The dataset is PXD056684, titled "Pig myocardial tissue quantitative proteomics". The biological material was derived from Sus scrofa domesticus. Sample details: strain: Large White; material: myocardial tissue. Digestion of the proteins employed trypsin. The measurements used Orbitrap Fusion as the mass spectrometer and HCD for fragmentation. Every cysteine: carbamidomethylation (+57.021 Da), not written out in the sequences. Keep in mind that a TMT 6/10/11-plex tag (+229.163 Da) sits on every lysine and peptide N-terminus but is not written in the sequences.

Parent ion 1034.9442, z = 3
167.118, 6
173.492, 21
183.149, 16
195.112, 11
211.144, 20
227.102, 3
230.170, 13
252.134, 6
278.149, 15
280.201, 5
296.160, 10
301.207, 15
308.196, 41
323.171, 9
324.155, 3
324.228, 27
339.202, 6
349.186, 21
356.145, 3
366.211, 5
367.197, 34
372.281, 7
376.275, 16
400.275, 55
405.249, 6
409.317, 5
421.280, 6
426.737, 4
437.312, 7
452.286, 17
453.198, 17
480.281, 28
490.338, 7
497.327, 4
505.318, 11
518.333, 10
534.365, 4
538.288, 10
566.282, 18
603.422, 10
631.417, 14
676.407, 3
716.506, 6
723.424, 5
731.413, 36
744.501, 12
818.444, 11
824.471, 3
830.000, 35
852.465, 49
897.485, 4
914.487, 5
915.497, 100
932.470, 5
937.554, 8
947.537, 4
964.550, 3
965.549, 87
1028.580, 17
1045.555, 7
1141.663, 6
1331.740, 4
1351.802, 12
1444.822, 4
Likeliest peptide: AVPPEEIPPTAIPPIPLLLPSPEEK
Confidence in the match: confident, 99%
Alternative assignments: none close
Chemical formula: C141[13C]8H242N28[15N]2O40
Precursor error: +2.4 ppm
Explained intensity: 84%
Cleavages seen: 16 of 24
Organism: Sus scrofa
Matched peaks:
- y6, 915.497
- b7, 965.549
- b2, 400.275
- b6, 852.465
- int. IPP, 308.196
- y4, 731.413
- y13++, 830.000
- int. PPTA, 367.197
- int. PPTAI, 480.281
- int. IPL, 324.228
- int. IP, 211.144
- int. PPEEI, 566.282
- y7, 1028.580
- int. PPEE, 453.198
- y1, 376.275
- int. IP-CO, 183.149
- int. PPT-H2O, 278.149
- b1, 301.207
- int. PPIPLL, 631.417
- cleaved tag, 230.170
- y10, 1351.802
- int. PP, 195.112
- y2, 505.318
- y5, 818.444
- int. PPT, 296.160
- int. PPIPL, 518.333
- a7, 937.554
- a2, 372.281
- int. IPLL, 437.312
- int. PPIP, 405.249
- int. PP-CO, 167.118
- int. IPPI, 421.280
- y8, 1141.663
- b5, 723.424
- y4++, 366.211
- b12, 1444.822
- b7-H2O, 947.537
- y6-H2O, 897.485
- b3, 497.327
- int. PIPLL, 534.365
- b11, 1331.740
- a6, 824.471
- int. PPE, 324.155
- int. PEE, 356.145
- y10++, 676.407
- int. PE, 227.102